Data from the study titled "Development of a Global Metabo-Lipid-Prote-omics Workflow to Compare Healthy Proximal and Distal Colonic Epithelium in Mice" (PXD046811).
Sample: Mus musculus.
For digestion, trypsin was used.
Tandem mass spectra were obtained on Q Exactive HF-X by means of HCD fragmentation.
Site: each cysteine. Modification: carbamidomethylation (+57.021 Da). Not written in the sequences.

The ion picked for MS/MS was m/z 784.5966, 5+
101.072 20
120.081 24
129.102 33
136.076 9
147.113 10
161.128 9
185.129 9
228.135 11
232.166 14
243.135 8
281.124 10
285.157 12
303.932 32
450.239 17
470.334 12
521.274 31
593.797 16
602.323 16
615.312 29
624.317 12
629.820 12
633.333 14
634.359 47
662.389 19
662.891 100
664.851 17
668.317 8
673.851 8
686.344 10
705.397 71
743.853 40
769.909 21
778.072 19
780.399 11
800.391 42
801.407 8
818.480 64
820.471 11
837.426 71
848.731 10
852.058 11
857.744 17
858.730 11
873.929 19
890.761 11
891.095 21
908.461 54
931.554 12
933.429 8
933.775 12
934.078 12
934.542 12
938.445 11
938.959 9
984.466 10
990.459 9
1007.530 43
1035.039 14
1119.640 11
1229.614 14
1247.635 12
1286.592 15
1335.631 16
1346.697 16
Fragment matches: y1 +K = 147.113; y8 = 820.471; b10^2 = 593.797; b12^2 +AN = 686.344; b13^2 +D = 743.853; b14^2 +L = 800.391; b15^2 +F = 873.929; b16^2 +E = 938.445; b22^3 = 857.744; b23^2 +V = 1335.631; b23^3 = 890.761; b24^3 +Q = 933.429; y1-H2O = 129.102; Q immonium = 101.072; F immonium = 120.081; Y immonium = 136.076; b23^3 M+1 = 891.095
Likeliest peptide: YGVKPHDIFEANDLFENTNHTQVQSTLLALASM(ox)AK
Probability: 90%
Monoisotopic mass: 3917.9258 Da | Cleavages seen: 11 of 34 | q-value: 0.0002 | Neutral mass: 3917.947 Da
Another precursor seems to contribute: GVQYLNEIKDSVVAGFQWATK, 3+, precursor 785.08. Ions: b3 = 285.157; y5 = 633.333; y7 = 837.426; y8 = 908.461; y9 = 1007.530; b11 = 1247.635; b12 = 1346.697